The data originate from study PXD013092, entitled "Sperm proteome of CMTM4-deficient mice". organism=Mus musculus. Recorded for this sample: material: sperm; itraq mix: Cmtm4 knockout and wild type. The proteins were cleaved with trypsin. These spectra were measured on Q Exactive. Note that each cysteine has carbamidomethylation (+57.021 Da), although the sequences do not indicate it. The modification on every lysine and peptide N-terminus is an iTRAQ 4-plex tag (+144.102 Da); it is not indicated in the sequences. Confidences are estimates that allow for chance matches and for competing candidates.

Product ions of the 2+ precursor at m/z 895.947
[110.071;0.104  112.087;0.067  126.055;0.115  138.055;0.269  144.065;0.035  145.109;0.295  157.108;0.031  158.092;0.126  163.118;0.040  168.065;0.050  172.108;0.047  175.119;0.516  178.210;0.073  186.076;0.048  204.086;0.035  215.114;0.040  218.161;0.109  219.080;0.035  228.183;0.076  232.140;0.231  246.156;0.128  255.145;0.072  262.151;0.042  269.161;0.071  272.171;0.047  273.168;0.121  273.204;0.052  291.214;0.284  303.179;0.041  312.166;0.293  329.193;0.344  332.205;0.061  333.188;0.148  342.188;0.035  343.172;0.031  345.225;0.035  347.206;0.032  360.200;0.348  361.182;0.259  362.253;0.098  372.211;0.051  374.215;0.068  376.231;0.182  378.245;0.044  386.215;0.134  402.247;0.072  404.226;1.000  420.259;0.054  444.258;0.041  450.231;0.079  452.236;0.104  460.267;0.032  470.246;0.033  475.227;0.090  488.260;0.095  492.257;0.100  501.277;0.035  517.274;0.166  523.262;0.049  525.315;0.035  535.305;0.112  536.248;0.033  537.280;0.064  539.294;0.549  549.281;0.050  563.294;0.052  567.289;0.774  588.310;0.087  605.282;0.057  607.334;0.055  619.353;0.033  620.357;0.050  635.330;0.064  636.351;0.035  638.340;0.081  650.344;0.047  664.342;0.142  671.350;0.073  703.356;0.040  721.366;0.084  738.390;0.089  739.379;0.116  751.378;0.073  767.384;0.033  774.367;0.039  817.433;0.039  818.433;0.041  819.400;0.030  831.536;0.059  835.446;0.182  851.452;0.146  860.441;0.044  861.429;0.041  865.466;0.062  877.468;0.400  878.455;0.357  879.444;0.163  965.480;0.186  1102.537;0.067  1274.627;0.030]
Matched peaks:
175.12	y(1)
272.17	y(2)
501.28	y(5)
638.34	y(6)
767.38	y(7)
965.48	y(9)
1102.54	y(10)
1274.63	y(12)
246.16	b(1)
345.23	b(2)
402.25	b(3)
517.27	b(4)
588.31	b(5)
157.11	y(1)-H2O
158.09	y(1)-NH3
255.15	y(2)-NH3
671.35	b(6)-H2O
218.16	a(1)
110.07	imm(H)
112.09	imm(R-NH3)
145.11	cleaved tag
Assignment: TVGDATHPTEHASAPR (prob. 99%)
Modified residues: only the fixed ones
Elemental formula: C72[13C]3H119N24[15N]O26
Calculated monoisotopic mass: 1789.8829 Da
Share of listed intensity explained: 20%
Bonds covered: 12 of 15
Protein match: Golgin subfamily A member 5 (Golga5, Q9QYE6)
Observed mass: 1789.879 Da
Residues the ladder does not order: P8-T9, A12-A14